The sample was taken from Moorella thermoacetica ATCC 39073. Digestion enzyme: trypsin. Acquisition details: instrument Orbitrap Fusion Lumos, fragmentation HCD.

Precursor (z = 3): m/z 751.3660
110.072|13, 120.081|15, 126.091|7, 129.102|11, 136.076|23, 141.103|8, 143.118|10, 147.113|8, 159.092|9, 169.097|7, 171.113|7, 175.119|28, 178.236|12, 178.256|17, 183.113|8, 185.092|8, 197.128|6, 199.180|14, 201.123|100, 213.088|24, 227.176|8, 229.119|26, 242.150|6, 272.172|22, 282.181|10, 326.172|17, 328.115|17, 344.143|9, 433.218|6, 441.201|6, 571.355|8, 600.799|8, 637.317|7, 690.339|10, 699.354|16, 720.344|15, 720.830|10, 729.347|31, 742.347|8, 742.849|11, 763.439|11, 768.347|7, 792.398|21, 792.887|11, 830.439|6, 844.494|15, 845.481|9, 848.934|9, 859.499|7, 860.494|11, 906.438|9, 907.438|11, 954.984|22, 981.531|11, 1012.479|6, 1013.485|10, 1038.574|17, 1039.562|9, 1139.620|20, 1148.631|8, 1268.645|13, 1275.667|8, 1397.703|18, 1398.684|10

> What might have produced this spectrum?
#1 DLDPDLWEETGHNSELLLR	0.99

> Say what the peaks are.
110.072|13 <Imm-H>, 120.081|15 <?>, 126.091|7 <?>, 129.102|11 <?>, 136.076|23 <?>, 141.103|8 <?>, 143.118|10 <?>, 147.113|8 <?>, 159.092|9 <Imm-W>, 169.097|7 <?>, 171.113|7 <?>, 175.119|28 <y1>, 178.236|12 <?>, 178.256|17 <?>, 183.113|8 <?>, 185.092|8 <DP-CO internal>, 197.128|6 <?>, 199.180|14 <LL-CO internal>, 201.123|100 <a2>, 213.088|24 <DP internal>, 227.176|8 <LL internal>, 229.119|26 <b2>, 242.150|6 <?>, 272.172|22 <?>, 282.181|10 <?>, 326.172|17 <LDP internal>, 328.115|17 <DPD internal>, 344.143|9 <b3>, 433.218|6 <?>, 441.201|6 <b4>, 571.355|8 <?>, 600.799|8 <?>, 637.317|7 <?>, 690.339|10 <y12-H2O^2+>, 699.354|16 <y12^2+>, 720.344|15 <?>, 720.830|10 <?>, 729.347|31 <?>, 742.347|8 <?>, 742.849|11 <?>, 763.439|11 <?>, 768.347|7 <?>, 792.398|21 <y13^2+>, 792.887|11 <?>, 830.439|6 <?>, 844.494|15 <y7>, 845.481|9 <?>, 848.934|9 <y14^2+>, 859.499|7 <?>, 860.494|11 <?>, 906.438|9 <y15^2+>, 907.438|11 <?>, 954.984|22 <y16^2+>, 981.531|11 <y8>, 1012.479|6 <y17^2+>, 1013.485|10 <?>, 1038.574|17 <y9>, 1039.562|9 <?>, 1139.620|20 <y10>, 1148.631|8 <?>, 1268.645|13 <y11>, 1275.667|8 <?>, 1397.703|18 <y12>, 1398.684|10 <?>

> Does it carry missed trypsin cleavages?
No missed sites.